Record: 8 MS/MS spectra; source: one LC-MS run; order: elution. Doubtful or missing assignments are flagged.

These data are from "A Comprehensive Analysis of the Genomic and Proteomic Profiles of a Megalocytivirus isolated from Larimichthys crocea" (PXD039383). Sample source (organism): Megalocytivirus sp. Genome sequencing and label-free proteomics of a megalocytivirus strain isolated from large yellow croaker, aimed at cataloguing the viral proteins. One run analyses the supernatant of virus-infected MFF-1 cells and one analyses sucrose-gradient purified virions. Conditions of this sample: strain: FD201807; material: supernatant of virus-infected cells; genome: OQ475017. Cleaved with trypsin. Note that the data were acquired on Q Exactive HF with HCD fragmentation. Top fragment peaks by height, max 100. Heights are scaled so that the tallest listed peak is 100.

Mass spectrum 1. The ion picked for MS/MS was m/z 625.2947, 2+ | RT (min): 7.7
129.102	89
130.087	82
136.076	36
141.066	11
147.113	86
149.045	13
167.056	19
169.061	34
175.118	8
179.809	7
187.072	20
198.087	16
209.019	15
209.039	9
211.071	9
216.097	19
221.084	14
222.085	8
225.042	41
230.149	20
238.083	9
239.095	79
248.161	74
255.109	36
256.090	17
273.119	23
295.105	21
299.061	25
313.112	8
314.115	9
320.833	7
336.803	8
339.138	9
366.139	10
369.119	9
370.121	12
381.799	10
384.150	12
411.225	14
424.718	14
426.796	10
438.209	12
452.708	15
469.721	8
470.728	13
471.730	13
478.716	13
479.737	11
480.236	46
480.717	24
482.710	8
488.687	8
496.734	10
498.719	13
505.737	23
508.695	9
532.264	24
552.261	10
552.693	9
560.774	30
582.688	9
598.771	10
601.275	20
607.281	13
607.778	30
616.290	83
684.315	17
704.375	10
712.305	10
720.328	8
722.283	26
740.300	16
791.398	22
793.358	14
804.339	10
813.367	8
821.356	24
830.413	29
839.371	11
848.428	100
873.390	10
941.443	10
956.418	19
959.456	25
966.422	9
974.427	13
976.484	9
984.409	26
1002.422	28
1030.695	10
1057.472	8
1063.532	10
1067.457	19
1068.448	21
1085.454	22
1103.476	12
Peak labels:
* 129.102 = y1-H2O
* 130.087 = y1-NH3
* 136.076 = imm(Y)
* 147.113 = y1
* 169.061 = b2-H2O
* 187.072 = b2
* 198.087 = int(SQ-H2O)
* 216.097 = int(SQ)
* 230.149 = y2-H2O
* 248.161 = y2
* 255.109 = int(GSQ-H2O)
* 256.090 = b3-H2O
* 273.119 = int(GSQ)
* 384.150 = b4-H2O
* 411.225 = y3
* 424.718 = y7^2
* 438.209 = int(GSH[Carbamidomethyl]V)
* 479.737 = y8-H2O^2
* 480.236 = y8-NH3^2
* 532.264 = y9^2
* 552.261 = y10-NH3^2
* 560.774 = y10^2
* 616.290 = precursor-H2O^2
* 704.375 = y5
* 712.305 = a7
* 722.283 = b7-H2O
* 740.300 = b7
* 791.398 = y6
* 821.356 = b8-H2O
* 830.413 = y7-H2O
* 839.371 = b8
* 848.428 = y7
* 959.456 = y8-NH3
* 976.484 = y8
* 984.409 = b9-H2O
* 1002.422 = b9
* 1063.532 = y9
* 1085.454 = b10-H2O
* 1103.476 = b10
Match: EGSQGSH[Carbamidomethyl]VYTK (prob. 90%)
Mods: carbamidomethylation on H7
Bond coverage: 10 of 10

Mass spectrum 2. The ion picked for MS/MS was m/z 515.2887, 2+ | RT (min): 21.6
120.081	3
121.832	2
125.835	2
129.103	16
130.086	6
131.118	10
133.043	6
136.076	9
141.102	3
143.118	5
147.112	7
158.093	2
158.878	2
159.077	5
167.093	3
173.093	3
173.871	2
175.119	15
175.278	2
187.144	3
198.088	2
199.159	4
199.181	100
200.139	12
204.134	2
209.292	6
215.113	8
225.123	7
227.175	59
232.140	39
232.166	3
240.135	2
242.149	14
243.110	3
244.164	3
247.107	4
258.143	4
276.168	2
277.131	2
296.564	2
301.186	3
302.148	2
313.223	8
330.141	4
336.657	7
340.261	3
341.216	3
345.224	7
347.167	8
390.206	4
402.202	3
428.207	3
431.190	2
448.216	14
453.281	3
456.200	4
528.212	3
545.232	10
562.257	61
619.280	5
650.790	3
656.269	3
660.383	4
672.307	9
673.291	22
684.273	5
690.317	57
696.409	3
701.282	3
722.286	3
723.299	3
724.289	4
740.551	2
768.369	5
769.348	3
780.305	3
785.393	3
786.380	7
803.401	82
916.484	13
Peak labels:
* 158.093 = y1-NH3
* 175.119 = y1
* 199.181 = a2
* 215.113 = int(QN-CO)
* 227.175 = b2
* 242.149 = int(LQ)
* 243.110 = int(QN)
* 330.141 = y2-NH3
* 336.657 = y5-H2O^2
* 340.261 = b3
* 347.167 = y2
* 402.202 = y6^2
* 431.190 = y3-NH3
* 448.216 = y3
* 545.232 = y4-NH3
* 562.257 = y4
* 672.307 = y5-H2O
* 673.291 = y5-NH3
* 690.317 = y5
* 785.393 = y6-H2O
* 786.380 = y6-NH3
* 803.401 = y6
* 916.484 = y7
Match: LLLQNTD[Carbamidomethyl]R (prob. 75%); else other (prob. 25%)

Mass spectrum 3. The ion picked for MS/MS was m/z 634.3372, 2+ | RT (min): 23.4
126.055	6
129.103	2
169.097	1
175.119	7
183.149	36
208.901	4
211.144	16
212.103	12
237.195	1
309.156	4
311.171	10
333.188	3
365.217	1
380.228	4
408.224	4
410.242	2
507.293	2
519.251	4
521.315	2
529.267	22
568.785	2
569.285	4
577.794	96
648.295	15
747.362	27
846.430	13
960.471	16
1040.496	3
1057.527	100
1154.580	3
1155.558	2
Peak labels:
* 175.119 = y1
* 183.149 = a2
* 211.144 = b2
* 212.103 = int(PN)
* 309.156 = int(PPN)
* 311.171 = int(PNV)
* 333.188 = y3
* 408.224 = int(PPNV)
* 410.242 = int(PNVV)
* 507.293 = int(PPNVV)
* 519.251 = y4
* 529.267 = y9^2
* 568.785 = y10-H2O^2
* 569.285 = y10-NH3^2
* 577.794 = y10^2
* 648.295 = y5
* 747.362 = y6
* 846.430 = y7
* 960.471 = y8
* 1040.496 = y9-NH3
* 1057.527 = y9
* 1154.580 = y10
Match: LPPNVVEE[Carbamidomethyl]SAR (prob. 75%); else other (prob. 25%)

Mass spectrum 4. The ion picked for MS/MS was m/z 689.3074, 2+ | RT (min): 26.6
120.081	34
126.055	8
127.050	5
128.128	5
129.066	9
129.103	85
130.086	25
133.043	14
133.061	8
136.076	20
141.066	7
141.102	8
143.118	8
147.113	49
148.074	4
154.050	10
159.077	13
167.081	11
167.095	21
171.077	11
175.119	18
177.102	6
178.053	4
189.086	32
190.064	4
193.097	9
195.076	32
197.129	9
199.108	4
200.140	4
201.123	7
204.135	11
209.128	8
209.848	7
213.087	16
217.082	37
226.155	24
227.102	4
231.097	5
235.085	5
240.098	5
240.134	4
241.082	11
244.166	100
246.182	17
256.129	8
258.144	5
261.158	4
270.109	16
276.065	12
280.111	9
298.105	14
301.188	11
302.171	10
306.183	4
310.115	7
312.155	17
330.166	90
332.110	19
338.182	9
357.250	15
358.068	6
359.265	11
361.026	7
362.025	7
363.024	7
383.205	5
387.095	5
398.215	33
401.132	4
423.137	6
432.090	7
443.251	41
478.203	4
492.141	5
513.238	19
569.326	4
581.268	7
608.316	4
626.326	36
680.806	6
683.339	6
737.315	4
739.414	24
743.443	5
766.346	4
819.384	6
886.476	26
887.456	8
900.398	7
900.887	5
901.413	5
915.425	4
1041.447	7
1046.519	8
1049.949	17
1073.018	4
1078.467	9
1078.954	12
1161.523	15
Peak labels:
* 120.081 = imm(F)
* 129.103 = y1-H2O
* 130.086 = y1-NH3
* 133.043 = imm(C(cam))
* 147.113 = y1
* 189.086 = a2
* 204.135 = y2
* 217.082 = b2
* 332.110 = b3
* 398.215 = y3
* 423.137 = int(DC[Carbamidomethyl]F)
* 492.141 = b4
* 513.238 = y4
* 581.268 = y9^2
* 608.316 = y5-H2O
* 626.326 = y5
* 680.806 = precursor-NH3^2
* 739.414 = y6
* 886.476 = y7
* 1046.519 = y8
* 1161.523 = y9
Match: SEDC[Carbamidomethyl]FILDH[Carbamidomethyl]GK (prob. 75%); else other (prob. 25%)

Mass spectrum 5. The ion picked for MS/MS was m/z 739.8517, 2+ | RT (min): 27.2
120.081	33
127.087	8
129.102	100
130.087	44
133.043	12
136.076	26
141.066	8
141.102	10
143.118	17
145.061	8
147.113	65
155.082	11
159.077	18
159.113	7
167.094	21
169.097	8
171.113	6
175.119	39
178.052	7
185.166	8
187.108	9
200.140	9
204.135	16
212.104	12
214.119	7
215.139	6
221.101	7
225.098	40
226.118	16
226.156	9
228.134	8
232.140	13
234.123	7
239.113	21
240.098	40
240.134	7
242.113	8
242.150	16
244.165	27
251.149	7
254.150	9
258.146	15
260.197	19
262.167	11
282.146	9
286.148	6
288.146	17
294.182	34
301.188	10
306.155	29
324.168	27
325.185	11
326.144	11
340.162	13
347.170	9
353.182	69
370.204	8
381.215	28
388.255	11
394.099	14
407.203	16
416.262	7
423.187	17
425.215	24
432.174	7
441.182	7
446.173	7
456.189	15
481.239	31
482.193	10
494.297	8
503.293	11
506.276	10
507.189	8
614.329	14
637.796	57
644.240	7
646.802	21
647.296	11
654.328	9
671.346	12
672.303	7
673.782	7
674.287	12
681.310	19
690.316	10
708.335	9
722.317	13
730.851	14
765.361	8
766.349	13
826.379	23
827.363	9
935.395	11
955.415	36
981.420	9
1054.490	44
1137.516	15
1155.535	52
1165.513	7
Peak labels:
* 120.081 = imm(F)
* 129.102 = y1-H2O
* 130.087 = y1-NH3
* 133.043 = imm(C(cam))
* 147.113 = y1
* 159.113 = a2
* 169.097 = b2-H2O
* 187.108 = b2
* 294.182 = y2
* 306.155 = b3-H2O
* 324.168 = b3
* 326.144 = int(SHT)
* 381.215 = y3
* 407.203 = b4-H2O
* 425.215 = b4
* 446.173 = int(D[Carbamidomethyl]C[Carbamidomethyl]L)
* 494.297 = y4
* 506.276 = b5-H2O
* 637.796 = y10-H2O^2
* 646.802 = y10^2
* 654.328 = y5
* 681.310 = y11-H2O^2
* 690.316 = y11^2
* 730.851 = precursor-H2O^2
* 826.379 = y6
* 955.415 = y7
* 1054.490 = y8
* 1137.516 = y9-H2O
* 1155.535 = y9
Match: VSHTVED[Carbamidomethyl]C[Carbamidomethyl]LSFK (prob. 70%); else other (prob. 30%)

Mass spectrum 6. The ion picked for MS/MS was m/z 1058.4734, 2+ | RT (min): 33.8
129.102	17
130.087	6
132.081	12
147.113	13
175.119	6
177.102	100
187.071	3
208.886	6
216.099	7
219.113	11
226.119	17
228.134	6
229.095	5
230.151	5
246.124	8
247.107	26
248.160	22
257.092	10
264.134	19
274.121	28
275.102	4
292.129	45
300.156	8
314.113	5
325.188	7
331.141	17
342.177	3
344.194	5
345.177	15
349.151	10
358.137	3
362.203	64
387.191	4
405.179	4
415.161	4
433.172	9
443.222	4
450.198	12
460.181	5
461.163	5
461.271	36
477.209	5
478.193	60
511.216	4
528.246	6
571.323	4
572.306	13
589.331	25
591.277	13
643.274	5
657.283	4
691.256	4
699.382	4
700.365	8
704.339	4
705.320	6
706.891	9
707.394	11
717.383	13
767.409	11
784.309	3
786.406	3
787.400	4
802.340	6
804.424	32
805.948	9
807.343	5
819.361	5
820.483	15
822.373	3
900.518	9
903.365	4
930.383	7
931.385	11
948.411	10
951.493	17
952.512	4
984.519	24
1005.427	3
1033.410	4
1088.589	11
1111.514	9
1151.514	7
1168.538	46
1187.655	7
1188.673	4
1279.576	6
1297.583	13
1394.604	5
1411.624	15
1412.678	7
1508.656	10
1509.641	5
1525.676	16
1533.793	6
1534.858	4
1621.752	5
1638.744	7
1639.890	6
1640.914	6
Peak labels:
* 129.102 = y1-H2O
* 130.087 = y1-NH3
* 147.113 = y1
* 177.102 = a1
* 187.071 = int(GE)
* 216.099 = int(SQ)
* 228.134 = int(LN)
* 229.095 = int(NN)
* 230.151 = y2-H2O
* 248.160 = y2
* 264.134 = a2
* 274.121 = b2-H2O
* 292.129 = b2
* 300.156 = int(GEL)
* 331.141 = b3-H2O
* 342.177 = int(LNN)
* 344.194 = y3-H2O
* 345.177 = y3-NH3
* 349.151 = b3
* 358.137 = int(NNE)
* 362.203 = y3
* 443.222 = int(SQQV)
* 450.198 = a4
* 460.181 = b4-H2O
* 461.271 = y4
* 478.193 = b4
* 571.323 = y5-H2O
* 572.306 = y5-NH3
* 589.331 = y5
* 591.277 = b5
* 699.382 = y6-H2O
* 700.365 = y6-NH3
* 705.320 = b6
* 717.383 = y6
* 786.406 = y7-H2O
* 787.400 = y7-NH3
* 802.340 = b7-NH3
* 804.424 = y7
* 819.361 = b7
* 931.385 = b8-NH3
* 948.411 = b8
* 951.493 = y8
* 1005.427 = b9
* 1111.514 = y9
* 1151.514 = y10-NH3
* 1168.538 = y10
* 1279.576 = y11-H2O
* 1297.583 = y11
* 1394.604 = y12-NH3
* 1411.624 = y12
* 1508.656 = y13-NH3
* 1525.676 = y13
* 1638.744 = y14
Match: [Carbamidomethyl]-FSGELNNEGC[Carbamidomethyl]FSQQVNTK (prob. 45%); else other (prob. 55%)

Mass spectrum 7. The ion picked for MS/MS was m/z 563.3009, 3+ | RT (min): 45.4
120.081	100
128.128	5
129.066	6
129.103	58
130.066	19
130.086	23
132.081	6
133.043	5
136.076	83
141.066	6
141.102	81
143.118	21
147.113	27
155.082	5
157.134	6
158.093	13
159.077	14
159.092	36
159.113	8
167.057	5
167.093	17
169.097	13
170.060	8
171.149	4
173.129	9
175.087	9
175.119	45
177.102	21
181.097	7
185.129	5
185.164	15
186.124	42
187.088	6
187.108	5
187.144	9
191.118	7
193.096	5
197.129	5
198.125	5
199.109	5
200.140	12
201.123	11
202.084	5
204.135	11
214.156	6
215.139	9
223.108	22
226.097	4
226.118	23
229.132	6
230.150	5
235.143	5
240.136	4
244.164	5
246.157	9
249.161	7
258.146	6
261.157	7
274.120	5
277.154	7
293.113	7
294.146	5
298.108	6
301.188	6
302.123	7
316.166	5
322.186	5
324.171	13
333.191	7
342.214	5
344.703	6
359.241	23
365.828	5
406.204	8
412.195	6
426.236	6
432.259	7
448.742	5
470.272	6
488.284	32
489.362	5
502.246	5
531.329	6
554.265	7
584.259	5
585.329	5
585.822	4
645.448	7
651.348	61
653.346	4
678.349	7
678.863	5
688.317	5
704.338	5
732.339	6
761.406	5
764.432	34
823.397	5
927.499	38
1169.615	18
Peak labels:
* 120.081 = imm(F)
* 136.076 = imm(Y)
* 158.093 = y1-NH3
* 159.092 = imm(W)
* 175.119 = y1
* 229.132 = y2-NH3
* 246.157 = y2
* 342.214 = y3-NH3
* 359.241 = y3
* 470.272 = y4-H2O
* 488.284 = y4
* 502.246 = b4-NH3
* 651.348 = y5
* 761.406 = b5
* 764.432 = y6
* 927.499 = y7
* 1169.615 = y8
Match: KFWGK[Glutaryl]YLYEIAR (prob. 90%)
Mods: glutarylation on K5
Bond coverage: 8 of 11

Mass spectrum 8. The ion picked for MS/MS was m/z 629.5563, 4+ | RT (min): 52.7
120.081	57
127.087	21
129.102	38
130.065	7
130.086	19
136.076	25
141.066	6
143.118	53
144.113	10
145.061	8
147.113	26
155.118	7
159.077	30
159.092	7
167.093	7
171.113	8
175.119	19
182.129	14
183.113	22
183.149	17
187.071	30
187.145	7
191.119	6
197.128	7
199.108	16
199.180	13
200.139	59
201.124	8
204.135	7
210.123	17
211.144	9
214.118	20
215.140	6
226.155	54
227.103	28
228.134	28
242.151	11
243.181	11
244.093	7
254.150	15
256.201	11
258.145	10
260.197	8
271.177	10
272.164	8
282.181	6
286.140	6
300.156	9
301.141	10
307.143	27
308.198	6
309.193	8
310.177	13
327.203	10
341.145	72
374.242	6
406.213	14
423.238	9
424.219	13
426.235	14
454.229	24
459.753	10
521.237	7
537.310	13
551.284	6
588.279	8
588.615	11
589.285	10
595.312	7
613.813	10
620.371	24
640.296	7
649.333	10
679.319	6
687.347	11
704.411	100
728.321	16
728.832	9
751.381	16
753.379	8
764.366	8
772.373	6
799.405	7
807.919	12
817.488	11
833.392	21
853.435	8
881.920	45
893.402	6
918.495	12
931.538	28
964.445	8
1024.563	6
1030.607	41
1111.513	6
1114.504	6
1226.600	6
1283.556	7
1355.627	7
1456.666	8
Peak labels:
* 120.081 = imm(F)
* 129.102 = y1-H2O
* 130.086 = y1-NH3
* 147.113 = y1
* 159.077 = a2
* 187.071 = b2
* 272.164 = a3
* 282.181 = int(AIP)
* 300.156 = b3
* 307.143 = y2
* 308.198 = int(LPP)
* 341.145 = int(PEN)
* 406.213 = y3
* 454.229 = int(IPEN)
* 521.237 = y4
* 551.284 = int(PENLP)
* 588.279 = y15^3
* 588.615 = y15^3 13C
* 640.296 = b6
* 649.333 = y5
* 728.321 = y12^2
* 753.379 = b7
* 764.366 = y6
* 833.392 = y14^2
* 881.920 = y15^2
* 893.402 = y7
* 964.445 = y8
* 1111.513 = y9
* 1283.556 = y10
Match: DAIPENLPPLTAD[Carbamidomethyl]FAEDKDVC[Carbamidomethyl]K (prob. 90%)
Mods: carbamidomethylation on D13 and carbamidomethylation on C21
Bond coverage: 16 of 21